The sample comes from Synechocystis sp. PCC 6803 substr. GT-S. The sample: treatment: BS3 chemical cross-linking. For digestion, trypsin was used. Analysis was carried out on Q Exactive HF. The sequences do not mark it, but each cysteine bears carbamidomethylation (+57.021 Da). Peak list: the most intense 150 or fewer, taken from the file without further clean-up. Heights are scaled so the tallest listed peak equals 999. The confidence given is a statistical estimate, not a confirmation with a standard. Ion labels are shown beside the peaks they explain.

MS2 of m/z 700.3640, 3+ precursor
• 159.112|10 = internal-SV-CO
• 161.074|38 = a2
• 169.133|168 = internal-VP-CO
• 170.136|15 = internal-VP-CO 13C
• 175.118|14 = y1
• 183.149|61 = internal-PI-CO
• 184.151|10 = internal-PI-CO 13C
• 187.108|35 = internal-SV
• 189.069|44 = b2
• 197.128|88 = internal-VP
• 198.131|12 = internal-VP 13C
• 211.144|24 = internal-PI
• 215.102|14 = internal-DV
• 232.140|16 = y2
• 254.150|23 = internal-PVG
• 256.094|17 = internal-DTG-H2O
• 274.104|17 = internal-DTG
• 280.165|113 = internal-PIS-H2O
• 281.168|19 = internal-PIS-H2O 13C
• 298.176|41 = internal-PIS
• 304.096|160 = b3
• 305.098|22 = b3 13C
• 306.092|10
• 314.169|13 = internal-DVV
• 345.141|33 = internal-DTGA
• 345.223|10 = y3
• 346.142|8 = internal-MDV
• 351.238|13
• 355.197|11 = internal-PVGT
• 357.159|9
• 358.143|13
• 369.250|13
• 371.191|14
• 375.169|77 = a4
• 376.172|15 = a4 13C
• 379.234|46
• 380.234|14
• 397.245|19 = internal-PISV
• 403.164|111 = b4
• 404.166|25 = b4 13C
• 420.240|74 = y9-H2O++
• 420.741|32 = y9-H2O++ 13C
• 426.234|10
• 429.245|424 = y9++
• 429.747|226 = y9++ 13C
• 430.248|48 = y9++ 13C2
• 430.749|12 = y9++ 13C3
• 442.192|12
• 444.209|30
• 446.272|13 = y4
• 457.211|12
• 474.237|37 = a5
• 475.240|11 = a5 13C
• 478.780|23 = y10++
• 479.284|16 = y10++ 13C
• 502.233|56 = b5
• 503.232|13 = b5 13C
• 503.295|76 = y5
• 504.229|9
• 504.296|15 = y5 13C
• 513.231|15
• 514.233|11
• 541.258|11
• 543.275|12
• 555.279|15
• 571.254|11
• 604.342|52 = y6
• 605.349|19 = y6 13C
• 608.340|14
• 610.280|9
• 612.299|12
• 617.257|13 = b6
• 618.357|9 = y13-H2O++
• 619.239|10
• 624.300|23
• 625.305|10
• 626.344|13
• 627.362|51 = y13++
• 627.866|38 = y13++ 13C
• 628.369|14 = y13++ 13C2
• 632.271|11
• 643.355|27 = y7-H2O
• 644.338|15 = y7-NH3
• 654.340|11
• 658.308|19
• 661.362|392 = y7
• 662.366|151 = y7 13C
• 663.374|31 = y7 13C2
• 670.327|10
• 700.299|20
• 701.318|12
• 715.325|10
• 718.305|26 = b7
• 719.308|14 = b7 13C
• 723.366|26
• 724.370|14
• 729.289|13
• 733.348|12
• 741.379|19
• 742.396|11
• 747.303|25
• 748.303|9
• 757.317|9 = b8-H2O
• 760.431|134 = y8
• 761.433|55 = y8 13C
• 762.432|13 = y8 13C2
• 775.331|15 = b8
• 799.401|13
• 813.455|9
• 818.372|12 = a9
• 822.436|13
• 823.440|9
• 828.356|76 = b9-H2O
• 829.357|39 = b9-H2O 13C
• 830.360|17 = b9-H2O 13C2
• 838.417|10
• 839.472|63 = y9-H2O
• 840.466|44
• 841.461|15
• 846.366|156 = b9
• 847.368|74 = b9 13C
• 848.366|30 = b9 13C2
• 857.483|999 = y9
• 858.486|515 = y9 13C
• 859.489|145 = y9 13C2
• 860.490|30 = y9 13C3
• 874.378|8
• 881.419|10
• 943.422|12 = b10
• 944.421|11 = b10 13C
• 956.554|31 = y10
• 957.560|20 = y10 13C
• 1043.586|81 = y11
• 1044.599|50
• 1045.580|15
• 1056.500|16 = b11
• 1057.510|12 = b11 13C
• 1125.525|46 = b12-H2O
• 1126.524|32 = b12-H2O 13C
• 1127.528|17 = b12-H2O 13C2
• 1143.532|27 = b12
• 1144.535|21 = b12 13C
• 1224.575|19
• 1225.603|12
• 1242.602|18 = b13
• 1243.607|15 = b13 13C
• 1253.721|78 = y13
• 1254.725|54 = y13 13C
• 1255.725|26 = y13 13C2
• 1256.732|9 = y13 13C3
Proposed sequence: GMDVVDTGAPISVPVGTGTLGR, probability 0.99
Formula: C89H151N25O31S | Theoretical neutral mass: 2098.0729 Da | Error: -1.3 ppm | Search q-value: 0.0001 | Taxon: Synechocystis sp. | Observed mass: 2098.070 Da